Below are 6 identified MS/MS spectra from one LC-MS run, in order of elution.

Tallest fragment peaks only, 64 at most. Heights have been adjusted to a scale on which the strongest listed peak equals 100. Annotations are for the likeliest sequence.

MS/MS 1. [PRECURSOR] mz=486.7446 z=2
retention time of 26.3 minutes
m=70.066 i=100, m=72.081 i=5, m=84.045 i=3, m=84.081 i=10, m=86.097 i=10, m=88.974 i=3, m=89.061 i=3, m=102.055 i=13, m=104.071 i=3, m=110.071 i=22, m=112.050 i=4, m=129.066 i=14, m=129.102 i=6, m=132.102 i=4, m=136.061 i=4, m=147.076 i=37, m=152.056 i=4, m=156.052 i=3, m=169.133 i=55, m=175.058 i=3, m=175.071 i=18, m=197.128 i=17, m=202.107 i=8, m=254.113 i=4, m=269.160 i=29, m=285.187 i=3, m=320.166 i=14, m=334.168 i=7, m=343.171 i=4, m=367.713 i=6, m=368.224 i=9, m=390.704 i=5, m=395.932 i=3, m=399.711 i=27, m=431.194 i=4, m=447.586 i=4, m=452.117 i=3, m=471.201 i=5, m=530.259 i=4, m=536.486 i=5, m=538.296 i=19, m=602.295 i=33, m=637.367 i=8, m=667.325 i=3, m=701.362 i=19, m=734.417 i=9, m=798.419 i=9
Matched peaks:
70.066 imm. P
169.133 internal-PV-CO
147.076 a2
602.295 y5
269.160 y2
399.711 y7^2
110.071 imm. H
538.296 y5-CH4SO
701.362 y6
175.071 b2
197.128 internal-PV
86.097 imm. L/I
798.419 y7
734.417 y7-CH4SO
637.367 y6-CH4SO
367.713 y7-CH4SO^2
471.201 internal-SM[+15.9949]VH
72.081 imm. V
390.704 y7-H2O^2
254.113 b3-H2O
132.102 y1
431.194 internal-PVSM[+15.9949]
667.325 internal-PVSM[+15.9949]VH
Putative peptide: SSPVSM[+15.9949]VHL (prob. 0.99)
Modifications: oxidation on M6
Matched intensity: 76%
Bonds covered: 5 of 8
Protein: Protein misato homolog 1 (MSTO1, Q9BUK6)
Location: 348-356
Order not fixed by the main ion series: S5-V7

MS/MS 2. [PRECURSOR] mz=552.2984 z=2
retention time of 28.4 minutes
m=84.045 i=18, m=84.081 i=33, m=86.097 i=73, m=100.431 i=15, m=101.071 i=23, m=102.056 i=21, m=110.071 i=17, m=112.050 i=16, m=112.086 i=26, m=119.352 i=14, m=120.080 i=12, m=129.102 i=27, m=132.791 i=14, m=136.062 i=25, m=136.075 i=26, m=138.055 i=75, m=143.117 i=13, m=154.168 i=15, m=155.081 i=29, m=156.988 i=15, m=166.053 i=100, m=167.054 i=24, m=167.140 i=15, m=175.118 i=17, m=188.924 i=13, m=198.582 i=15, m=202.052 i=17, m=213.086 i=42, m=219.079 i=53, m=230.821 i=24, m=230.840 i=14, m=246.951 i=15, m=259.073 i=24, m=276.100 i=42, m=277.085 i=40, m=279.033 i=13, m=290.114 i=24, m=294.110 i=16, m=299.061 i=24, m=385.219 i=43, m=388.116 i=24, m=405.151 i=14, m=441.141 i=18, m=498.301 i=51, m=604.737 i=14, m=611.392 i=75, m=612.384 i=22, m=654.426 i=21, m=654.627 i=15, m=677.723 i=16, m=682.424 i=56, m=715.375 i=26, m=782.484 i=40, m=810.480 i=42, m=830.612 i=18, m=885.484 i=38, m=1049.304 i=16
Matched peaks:
166.053 y1
611.392 b5
86.097 imm. L/I
682.424 b6
498.301 b4
385.219 b3
276.100 y2-H2O
810.480 b7
782.484 a7
277.085 y2-NH3
112.086 imm. R-NH3
167.054 y1 isotope
101.071 imm. Q
654.426 a6
102.056 y1-CH4SO
84.045 imm. Q-NH3
294.110 y2
Putative peptide: RLDLIAQQM[+15.9949] (prob. 0.99)
Modifications: oxidation on M9
Matched intensity: 45%
Bonds covered: 6 of 8
Protein: V-type proton ATPase subunit E 1 (ATP6V1E1, P36543)
Location: 199-207
Order not fixed by the main ion series: R1-D3

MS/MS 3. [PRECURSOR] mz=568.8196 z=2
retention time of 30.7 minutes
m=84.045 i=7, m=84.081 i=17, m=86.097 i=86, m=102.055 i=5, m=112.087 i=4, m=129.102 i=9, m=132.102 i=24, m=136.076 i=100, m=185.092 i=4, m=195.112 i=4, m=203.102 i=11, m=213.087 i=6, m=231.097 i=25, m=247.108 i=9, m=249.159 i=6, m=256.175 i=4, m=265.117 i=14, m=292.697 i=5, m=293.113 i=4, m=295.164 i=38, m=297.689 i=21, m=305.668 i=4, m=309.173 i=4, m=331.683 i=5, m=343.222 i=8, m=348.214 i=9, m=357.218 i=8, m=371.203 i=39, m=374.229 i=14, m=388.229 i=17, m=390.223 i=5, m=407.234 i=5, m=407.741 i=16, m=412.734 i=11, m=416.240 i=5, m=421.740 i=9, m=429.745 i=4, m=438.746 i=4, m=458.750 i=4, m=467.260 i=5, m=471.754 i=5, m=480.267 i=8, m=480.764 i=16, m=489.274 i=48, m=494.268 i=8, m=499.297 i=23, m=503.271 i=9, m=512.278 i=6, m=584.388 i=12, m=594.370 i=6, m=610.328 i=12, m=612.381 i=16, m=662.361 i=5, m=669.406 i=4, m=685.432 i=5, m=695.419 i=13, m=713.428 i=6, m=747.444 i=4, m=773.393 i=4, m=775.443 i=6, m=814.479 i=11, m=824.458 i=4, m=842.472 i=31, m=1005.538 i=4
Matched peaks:
136.076 imm. Y
86.097 imm. L/I
371.203 b3
295.164 y2
842.472 b7
231.097 internal-TE
132.102 y1
499.297 b4
297.689 b5-H2O^2
84.081 imm. K-NH3
612.381 b5
265.117 internal-EY-CO
695.419 b6-H2O
584.388 a5
814.479 a7
412.734 b7-H2O^2
203.102 internal-TE-CO
348.214 b6-H2O^2
503.271 b8^2
421.740 b7^2
494.268 b8-H2O^2
357.218 b6^2
84.045 imm. E-H2O
213.087 internal-TE-H2O
713.428 b6
594.370 b5-H2O
685.432 a6
102.055 imm. E
293.113 internal-EY
112.087 imm. R-NH3
256.175 b2
1005.538 b8
824.458 b7-H2O
Putative peptide: RVDKITEYL (prob. 0.99)
Modifications: none
Matched intensity: 70%
Bonds covered: 7 of 8
Order not fixed by the main ion series: R1-V2

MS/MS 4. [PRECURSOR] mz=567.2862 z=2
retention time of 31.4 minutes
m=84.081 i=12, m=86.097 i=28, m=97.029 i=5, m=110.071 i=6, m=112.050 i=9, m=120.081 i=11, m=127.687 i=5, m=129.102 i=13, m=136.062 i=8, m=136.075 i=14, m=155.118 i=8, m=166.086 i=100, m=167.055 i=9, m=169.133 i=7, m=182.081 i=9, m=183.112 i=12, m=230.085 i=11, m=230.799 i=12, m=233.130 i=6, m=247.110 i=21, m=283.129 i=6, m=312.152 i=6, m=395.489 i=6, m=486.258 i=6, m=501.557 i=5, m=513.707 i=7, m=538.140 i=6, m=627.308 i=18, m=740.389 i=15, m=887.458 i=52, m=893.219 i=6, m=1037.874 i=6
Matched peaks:
887.458 y7
86.097 imm. L/I
247.110 b2
627.308 y5
740.389 y6
136.075 imm. Y
183.112 b2-CH4SO
120.081 imm. F
182.081 y1
283.129 y2
Putative peptide: VM[+15.9949]FLSRTTY (prob. 0.99)
Modifications: oxidation on M2
Matched intensity: 42%
Bonds covered: 5 of 8
Protein: Nuclear receptor subfamily 1 group D member 1 (NR1D1, P20393)
Location: 495-503
Order not fixed by the main ion series: V1-M2, S5-T7

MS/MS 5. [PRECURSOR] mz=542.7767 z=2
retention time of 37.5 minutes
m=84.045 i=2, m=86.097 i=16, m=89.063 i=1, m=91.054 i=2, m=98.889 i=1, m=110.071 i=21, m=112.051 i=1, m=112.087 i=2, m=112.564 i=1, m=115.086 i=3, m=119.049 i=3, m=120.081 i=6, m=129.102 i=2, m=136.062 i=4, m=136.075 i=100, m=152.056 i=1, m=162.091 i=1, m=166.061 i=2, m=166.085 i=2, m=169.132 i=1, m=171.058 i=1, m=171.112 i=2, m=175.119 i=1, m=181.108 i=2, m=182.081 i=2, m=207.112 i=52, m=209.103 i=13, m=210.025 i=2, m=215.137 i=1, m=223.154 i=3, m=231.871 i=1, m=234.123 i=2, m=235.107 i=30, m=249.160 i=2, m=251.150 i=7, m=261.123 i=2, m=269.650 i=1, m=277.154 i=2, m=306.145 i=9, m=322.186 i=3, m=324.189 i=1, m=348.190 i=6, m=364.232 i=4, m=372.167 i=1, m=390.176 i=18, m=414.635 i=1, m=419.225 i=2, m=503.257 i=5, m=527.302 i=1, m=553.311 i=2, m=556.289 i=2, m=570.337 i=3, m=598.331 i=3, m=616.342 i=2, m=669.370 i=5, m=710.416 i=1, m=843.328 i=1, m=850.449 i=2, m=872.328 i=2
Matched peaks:
136.075 imm. Y
207.112 a2
235.107 b2
110.071 imm. H
390.176 y3
86.097 imm. L/I
209.103 internal-HA
306.145 b3
251.150 internal-IH
348.190 internal-AYI
503.257 y4
364.232 internal-IIH
322.186 internal-IHA
223.154 internal-IH-CO
419.225 internal-AAYI
850.449 y7
182.081 y1
616.342 y5
277.154 internal-YI
249.160 internal-YI-CO
181.108 internal-HA-CO
372.167 y3-H2O
Putative peptide: YAAYIIHAY (prob. 0.99)
Modifications: none
Matched intensity: 81%
Bonds covered: 6 of 8
Protein: Toll-like receptor 3 (TLR3, O15455)
Location: 756-764
Order not fixed by the main ion series: Y1-A2, H7-A8

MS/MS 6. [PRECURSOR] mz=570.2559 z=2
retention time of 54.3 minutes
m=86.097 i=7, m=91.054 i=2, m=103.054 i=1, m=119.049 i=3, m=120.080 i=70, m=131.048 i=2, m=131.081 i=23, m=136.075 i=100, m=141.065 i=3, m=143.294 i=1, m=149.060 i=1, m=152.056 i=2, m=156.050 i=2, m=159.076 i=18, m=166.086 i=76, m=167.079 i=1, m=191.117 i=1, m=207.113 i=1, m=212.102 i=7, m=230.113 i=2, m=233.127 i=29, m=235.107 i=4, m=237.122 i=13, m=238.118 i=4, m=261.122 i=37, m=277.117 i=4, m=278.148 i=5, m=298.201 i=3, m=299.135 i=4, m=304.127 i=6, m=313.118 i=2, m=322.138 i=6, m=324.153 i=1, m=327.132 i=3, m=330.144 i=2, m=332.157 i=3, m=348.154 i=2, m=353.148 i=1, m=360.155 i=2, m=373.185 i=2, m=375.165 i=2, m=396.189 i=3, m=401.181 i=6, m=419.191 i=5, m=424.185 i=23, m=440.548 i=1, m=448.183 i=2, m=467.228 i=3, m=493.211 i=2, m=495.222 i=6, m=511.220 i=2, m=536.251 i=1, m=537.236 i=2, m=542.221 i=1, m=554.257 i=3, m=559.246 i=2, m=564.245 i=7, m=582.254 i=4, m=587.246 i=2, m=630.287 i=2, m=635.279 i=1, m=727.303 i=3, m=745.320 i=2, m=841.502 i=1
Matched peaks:
136.075 imm. Y
166.086 y1
120.080 imm. F
261.122 internal-YP
233.127 internal-YP-CO
424.185 internal-YPY
131.081 a2
159.076 b2
237.122 y2
212.102 internal-ASA-H2O
564.245 b5-H2O
401.181 b4-H2O
304.127 b3-H2O
322.138 b3
495.222 internal-AYPY
419.191 b4
582.254 b5
299.135 internal-YY-CO
235.107 internal-AY
327.132 internal-YY
554.257 a5
727.303 b6-H2O
141.065 b2-H2O
332.157 internal-AYP
745.320 b6
587.246 internal-YPYY
230.113 internal-ASA
207.113 internal-AY-CO
324.153 y3
Putative peptide: SAYPYYASAF (prob. 0.99)
Modifications: none
Matched intensity: 86%
Bonds covered: 8 of 9
Protein: Dolichyl-diphosphooligosaccharide--protein glycosyltransferase 48 kDa subunit (DDOST, P39656)
Location: 424-433
Order not fixed by the main ion series: S1-A2

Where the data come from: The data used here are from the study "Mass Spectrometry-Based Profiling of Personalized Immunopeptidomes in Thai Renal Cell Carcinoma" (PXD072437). The origin of the sample is Homo sapiens. Immunopeptidomes of renal cell carcinoma tumours from 13 patients were profiled to find tumour-specific HLA class I ligands and neoantigens. Patient exome sequencing gave personalised protein databases. Peptides were identified by database search and de novo sequencing, and each tumour's peptides were fractionated and run as a fraction series. Recorded for this sample: material: kidney tumour tissue; clinical group: renal cell carcinoma; extract: HLA class I immunopeptides (W6/32 immunoprecipitation); fraction: 4. Protease treatment was omitted before the peptides were measured. Measurements were performed with Q Exactive HF as the instrument.